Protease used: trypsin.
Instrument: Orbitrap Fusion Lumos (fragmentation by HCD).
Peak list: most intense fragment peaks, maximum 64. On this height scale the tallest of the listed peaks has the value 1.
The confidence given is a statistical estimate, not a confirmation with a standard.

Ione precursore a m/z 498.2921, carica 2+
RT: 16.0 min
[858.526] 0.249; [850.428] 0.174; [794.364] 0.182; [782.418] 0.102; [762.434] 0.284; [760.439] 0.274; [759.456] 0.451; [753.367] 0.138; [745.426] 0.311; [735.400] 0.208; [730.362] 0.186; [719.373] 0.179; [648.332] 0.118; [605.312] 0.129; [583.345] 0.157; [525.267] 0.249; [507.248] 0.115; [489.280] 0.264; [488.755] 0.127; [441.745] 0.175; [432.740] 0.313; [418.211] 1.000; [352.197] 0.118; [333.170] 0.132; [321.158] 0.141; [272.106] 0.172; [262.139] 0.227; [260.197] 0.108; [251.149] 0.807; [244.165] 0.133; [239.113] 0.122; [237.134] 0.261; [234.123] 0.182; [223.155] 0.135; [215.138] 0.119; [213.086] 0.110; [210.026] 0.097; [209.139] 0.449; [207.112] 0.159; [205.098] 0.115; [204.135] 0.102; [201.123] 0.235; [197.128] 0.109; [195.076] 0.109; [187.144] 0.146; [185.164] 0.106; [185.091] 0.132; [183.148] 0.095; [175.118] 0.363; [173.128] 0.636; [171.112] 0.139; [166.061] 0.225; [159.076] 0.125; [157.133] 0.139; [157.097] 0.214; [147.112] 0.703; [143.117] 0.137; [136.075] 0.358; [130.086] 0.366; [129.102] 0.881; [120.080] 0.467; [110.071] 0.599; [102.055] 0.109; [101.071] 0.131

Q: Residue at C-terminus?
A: Lysine, written K.

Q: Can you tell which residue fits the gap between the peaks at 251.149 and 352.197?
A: Subtraction gives 101.048, which matches the residue mass of threonine (T) (101.048).

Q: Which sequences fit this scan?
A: LHTLIPC[Propionamide]K, very likely, 90%

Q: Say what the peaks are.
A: [(110.071, "imm(H)"), (129.102, "y1-H2O"), (130.086, "y1-NH3"), (147.112, "y1"), (223.155, "a2"), (251.149, "b2"), (321.158, "y2"), (352.197, "b3"), (418.211, "y3"), (432.740, "y7-H2O 2+"), (441.745, "y7 2+"), (489.280, "p-H2O 2+"), (745.426, "y6")]